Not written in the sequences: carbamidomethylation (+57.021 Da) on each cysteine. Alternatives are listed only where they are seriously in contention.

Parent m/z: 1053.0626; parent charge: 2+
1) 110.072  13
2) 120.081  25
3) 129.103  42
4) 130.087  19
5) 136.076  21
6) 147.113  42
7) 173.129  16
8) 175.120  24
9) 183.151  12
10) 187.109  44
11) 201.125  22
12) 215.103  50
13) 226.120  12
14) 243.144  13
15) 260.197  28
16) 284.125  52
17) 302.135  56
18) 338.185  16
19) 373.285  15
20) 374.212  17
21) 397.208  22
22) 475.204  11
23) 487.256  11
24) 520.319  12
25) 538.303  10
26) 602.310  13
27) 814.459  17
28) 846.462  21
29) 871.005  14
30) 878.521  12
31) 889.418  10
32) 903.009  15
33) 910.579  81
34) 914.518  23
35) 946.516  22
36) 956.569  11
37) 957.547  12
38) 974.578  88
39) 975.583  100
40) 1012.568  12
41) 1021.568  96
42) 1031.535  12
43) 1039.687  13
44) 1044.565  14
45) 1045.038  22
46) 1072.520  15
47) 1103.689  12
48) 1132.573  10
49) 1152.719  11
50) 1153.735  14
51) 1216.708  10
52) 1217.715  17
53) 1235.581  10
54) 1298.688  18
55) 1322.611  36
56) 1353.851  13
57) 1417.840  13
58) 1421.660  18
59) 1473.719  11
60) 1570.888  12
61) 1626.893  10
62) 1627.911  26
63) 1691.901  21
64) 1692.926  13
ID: DVSLGGCSLNKPPFLM[Oxidation]LLK
How sure: fairly confident
Runners-up: none
Modified residues: oxidation on M16
Formula: C94H157N23O27S2
Theoretical neutral mass: 2104.1061 Da
Intensity explained: 49%
Cleavages seen: 8 of 18
Protein's organism: Homo sapiens
Precursor neutral mass: 2104.111 Da
Order taken from the database: D1-V2, L4-L9, N10-K11, P12-L15
Peak labels: immonium F 120.081, y1-H2O 129.103, y1-NH3 130.087, y1 147.113, a2 187.109, b2 215.103, y2 260.197, b3-H2O 284.125, b3 302.135, y3 373.285, int LM[Oxidation]L 374.212, b4-H2O 397.208, y4 520.319, b9 889.418, y8-CH4SO 910.579, y8-NH3 957.547, y8 974.578, y8 M+1 975.583, y10-CH4SO 1152.719, y10 1216.708

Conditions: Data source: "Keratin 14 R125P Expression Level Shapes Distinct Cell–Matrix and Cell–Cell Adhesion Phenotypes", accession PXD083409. The sample was taken from Homo sapiens. Sample details: material: integrin adhesion complexes from keratinocytes; time: 72 h culture; extract: DTBP-crosslinked integrin adhesion complex isolation, in-gel trypsin digestion. Proteins were cut into peptides with trypsin. Mass spectrometer used: Q Exactive HF.